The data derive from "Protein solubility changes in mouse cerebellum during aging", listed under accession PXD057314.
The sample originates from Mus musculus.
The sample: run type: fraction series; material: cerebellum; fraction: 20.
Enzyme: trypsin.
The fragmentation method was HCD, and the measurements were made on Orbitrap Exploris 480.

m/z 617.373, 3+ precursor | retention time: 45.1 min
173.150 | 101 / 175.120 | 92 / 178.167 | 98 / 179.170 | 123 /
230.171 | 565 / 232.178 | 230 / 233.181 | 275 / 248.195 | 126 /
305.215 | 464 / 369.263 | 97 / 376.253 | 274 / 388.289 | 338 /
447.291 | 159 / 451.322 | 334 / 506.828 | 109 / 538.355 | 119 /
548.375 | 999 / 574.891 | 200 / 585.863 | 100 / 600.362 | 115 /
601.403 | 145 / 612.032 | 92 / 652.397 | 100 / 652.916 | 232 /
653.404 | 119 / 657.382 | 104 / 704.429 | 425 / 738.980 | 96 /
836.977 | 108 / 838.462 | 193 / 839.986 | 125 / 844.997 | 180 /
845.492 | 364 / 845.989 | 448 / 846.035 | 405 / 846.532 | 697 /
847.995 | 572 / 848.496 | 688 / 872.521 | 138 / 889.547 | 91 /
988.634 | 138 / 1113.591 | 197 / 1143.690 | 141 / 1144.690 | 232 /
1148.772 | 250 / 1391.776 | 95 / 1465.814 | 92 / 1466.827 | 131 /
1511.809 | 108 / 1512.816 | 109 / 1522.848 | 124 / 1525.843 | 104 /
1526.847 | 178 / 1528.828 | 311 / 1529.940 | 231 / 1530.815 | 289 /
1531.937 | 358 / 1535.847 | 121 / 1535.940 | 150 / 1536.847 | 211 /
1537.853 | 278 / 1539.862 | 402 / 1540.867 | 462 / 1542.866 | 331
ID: (tmtpro)-K(tmtpro)FQGENSK(tmtpro)
ID confidence: 0.90
Elemental formula: C64[13C]21H139N15[15N]6O23
Explained intensity: 11%
Backbone bonds with an ion: 5 of 7
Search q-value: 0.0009
From protein: Coiled-coil domain-containing protein 124 (Ccdc124, Q9D8X2)
Protein positions: 4-11
Precursor neutral mass: 1849.097 Da
Residues the ladder does not order: F2-Q3, G4-E5
Marked peaks:
305.215: whole tag
369.263: b1^2
451.322: y1
506.828: b3^2
538.355: y2
652.397: y3
838.462: y5
1113.591: y7